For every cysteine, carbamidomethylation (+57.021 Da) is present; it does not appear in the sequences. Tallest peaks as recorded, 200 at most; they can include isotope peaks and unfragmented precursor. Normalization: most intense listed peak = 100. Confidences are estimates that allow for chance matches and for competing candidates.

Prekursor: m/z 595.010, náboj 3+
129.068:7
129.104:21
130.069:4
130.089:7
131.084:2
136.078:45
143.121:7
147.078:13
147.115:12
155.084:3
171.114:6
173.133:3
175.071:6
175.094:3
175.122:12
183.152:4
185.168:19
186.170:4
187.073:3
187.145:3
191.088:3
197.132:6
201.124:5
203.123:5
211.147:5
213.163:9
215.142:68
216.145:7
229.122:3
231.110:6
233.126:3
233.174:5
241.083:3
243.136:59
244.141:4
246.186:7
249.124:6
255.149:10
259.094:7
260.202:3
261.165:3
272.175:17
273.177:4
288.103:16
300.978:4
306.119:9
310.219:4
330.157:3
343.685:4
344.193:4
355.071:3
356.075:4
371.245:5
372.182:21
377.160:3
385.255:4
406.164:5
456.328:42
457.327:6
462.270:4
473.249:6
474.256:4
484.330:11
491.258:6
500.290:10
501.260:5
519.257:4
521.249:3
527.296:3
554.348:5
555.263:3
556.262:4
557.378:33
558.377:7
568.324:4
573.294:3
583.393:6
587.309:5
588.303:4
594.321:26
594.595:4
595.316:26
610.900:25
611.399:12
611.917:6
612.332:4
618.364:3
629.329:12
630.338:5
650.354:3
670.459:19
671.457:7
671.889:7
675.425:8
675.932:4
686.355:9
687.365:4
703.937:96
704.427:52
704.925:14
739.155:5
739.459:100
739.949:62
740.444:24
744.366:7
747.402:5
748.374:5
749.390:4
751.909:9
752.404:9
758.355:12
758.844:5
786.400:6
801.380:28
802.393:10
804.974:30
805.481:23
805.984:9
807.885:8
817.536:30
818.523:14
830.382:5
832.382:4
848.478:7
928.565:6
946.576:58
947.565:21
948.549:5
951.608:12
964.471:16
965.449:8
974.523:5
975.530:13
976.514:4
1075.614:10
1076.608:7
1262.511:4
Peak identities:
175.122	y1 +R
272.175	y2 +P
385.255	y3 +L
484.330	y4 +V
583.393	y5 +V
951.608	y9
554.348	y10++ +R
610.900	y11++ +L
675.425	y12++ +E
703.937	y13++ +G
739.459	y14++ +A
804.974	y15++ +M
848.478	y16++ +S
175.071	b2 +SS
306.119	b3 +M
377.160	b4 +A
832.382	b8
650.354	b13++
255.149	y2-NH3
288.103	b3-H2O
747.402	b15-H2O++
147.078	a2
273.177	y2 isotope
611.399	y11++ isotope
675.932	y12++ isotope
805.481	y15++ isotope
805.984	y15++ 2nd isotope
Assignment: SSMAGELRPASLVVLPR (0.99)
Modifications: none
Calculated monoisotopic mass: 1781.9822 Da
Intensity explained: 28%
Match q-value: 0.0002
Protein match: D-glutamate cyclase, mitochondrial (DGLUCY, Q7Z3D6)
Position in protein: 30-46
Species: Homo sapiens
Cleavage: one end was not made by the enzyme
Order not shown by the fragments: P9-L12

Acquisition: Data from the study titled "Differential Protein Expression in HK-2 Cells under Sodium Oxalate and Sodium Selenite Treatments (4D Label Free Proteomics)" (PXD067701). Source organism: Homo sapiens. Conditions of this sample: strain: HK-2; material: cells. The protein sample was treated with trypsin for digestion. MS2 spectra: HCD, acquired on Q Exactive.